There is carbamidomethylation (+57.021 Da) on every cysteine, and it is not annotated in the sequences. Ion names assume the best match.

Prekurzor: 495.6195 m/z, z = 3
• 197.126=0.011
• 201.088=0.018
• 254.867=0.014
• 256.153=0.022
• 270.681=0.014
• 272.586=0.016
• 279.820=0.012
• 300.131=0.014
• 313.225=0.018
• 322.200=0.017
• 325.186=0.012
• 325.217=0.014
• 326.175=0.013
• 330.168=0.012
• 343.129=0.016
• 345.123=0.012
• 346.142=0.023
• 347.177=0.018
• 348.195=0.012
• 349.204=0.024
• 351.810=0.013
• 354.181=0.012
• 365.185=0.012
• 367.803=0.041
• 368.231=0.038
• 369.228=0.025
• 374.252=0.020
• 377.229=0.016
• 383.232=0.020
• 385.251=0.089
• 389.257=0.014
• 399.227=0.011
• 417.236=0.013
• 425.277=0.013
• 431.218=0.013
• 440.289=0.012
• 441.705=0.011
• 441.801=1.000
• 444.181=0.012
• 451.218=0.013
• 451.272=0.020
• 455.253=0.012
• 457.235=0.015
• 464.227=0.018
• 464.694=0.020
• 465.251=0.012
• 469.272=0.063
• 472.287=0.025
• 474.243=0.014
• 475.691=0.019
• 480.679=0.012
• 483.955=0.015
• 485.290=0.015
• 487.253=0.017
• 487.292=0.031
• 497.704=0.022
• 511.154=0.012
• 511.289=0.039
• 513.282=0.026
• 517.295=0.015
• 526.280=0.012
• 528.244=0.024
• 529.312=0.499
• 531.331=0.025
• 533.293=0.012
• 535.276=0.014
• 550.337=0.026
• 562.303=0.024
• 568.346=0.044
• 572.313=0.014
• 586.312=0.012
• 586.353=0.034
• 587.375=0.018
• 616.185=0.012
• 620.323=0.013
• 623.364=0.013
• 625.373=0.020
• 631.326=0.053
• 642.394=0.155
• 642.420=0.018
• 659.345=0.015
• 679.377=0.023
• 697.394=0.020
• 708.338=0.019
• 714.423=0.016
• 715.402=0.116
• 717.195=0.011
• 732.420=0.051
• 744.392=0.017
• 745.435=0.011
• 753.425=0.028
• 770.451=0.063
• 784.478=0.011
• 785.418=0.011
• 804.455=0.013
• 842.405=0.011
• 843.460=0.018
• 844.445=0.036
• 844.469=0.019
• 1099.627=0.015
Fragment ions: 385.251 y3 +PIR, 472.287 y4 +S, 529.312 y5 +G, 642.394 y6 +I, 770.451 y7 +Q, 1099.627 y10 +TVE, 714.423 y13++ +KTV, 487.292 b5, 586.353 b6 +V, 715.402 b7 +E, 843.460 b8 +Q, 455.253 y4-NH3, 511.289 y5-H2O, 256.153 y5-H2O++, 625.373 y6-NH3, 753.425 y7-NH3, 368.231 b4-H2O, 469.272 b5-H2O, 568.346 b6-H2O, 697.394 b7-H2O, 349.204 b7-H2O++, 330.168 int TVE, 844.469 b8 13C
Peptide call: GKTVTVEQIGSPIR
Estimated confidence: confident, 99%
Formula: C64H113N19O21 | Calculated mass: 1483.8358 Da | Share of listed intensity explained: 38% | Bonds covered: 9 of 13 | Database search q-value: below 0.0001 | Protein: Large ribosomal subunit protein uL30 (rpmD, Q57CS6) | Species: Brucella abortus | Neutral mass: 1483.837 Da

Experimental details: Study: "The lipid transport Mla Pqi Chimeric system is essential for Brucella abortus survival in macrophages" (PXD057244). The sample is from Brucella abortus. The study characterises Mpc, a lipid transport complex with homology to the Mla and Pqi systems, in Brucella abortus, looking at its roles in envelope stress tolerance, macrophage survival and outer membrane vesicle lipid composition. This proteomics dataset is a Strep-tag pull-down of MpcA from a strain carrying chromosomal MpcA-StrepTag, used to identify its interaction partners. Conditions of this sample: material: cell lysate; extract: Strep-tag affinity pull-down of MpcA (MagStrep XT beads). enzyme=trypsin. For these measurements the instrument was timsTOF Pro.